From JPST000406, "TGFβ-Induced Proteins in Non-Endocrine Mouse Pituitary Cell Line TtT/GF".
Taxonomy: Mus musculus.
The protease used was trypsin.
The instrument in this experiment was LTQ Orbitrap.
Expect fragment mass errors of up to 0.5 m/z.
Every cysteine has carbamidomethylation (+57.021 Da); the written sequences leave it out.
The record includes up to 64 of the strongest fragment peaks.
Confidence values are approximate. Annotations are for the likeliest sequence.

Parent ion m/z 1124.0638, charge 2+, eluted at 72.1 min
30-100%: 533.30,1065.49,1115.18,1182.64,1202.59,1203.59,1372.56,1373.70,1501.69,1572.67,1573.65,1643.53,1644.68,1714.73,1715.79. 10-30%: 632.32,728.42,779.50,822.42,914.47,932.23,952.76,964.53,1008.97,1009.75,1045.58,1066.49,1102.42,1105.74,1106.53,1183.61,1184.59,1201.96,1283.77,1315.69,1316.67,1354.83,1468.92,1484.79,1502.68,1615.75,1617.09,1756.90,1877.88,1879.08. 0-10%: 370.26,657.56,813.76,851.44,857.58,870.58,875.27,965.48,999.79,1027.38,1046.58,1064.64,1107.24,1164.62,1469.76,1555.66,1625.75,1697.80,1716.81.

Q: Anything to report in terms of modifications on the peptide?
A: Yes (a heavy SILAC label on K20).

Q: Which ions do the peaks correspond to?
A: 370.26 -> y3+, 533.30 -> y4+, 632.32 -> y5+, 728.42 -> b7-H2O+, 779.50 -> y6+, 822.42 -> y15++, 857.58 -> b8-H2O+, 875.27 -> b8+, 914.47 -> b9-H2O+, 932.23 -> b9+, 952.76 -> y17++, 964.53 -> y8+, 965.48 -> y8+ isotope, 1008.97 -> y18++, 1027.38 -> b10-H2O+, 1045.58 -> b10+, 1046.58 -> b10+ isotope, 1064.64 -> y19-H2O++, 1065.49 -> y9+, 1066.49 -> y9+ isotope, 1115.18 -> prec-H2O++, 1164.62 -> b11-H2O+, 1182.64 -> b11+, 1183.61 -> b11+ isotope, 1184.59 -> y10-H2O+, 1202.59 -> y10+, 1203.59 -> y10+ isotope, 1283.77 -> b12+, 1315.69 -> y11+, 1316.67 -> y11+ isotope, 1372.56 -> y12+, 1373.70 -> y12+ isotope, 1468.92 -> b14+, 1469.76 -> b14+ isotope, 1501.69 -> y13+, 1502.68 -> y13+ isotope, 1555.66 -> y14-NH3+, 1572.67 -> y14+, 1573.65 -> y14+ isotope, 1615.75 -> b15+, 1625.75 -> y15-H2O+, 1643.53 -> y15+, 1644.68 -> y15+ isotope, 1697.80 -> b16-NH3+, 1714.73 -> b16+, 1715.79 -> b16+ isotope, 1756.90 -> y16+, 1877.88 -> b17+

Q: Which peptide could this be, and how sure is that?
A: TELFIAAEGIHTGQFVYCGK[+6.0201], 0.99

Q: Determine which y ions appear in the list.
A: y3, y4, y5, y6, y8, y9, y10, y11, y12, y13, y14, y15, y16, y17 and y18.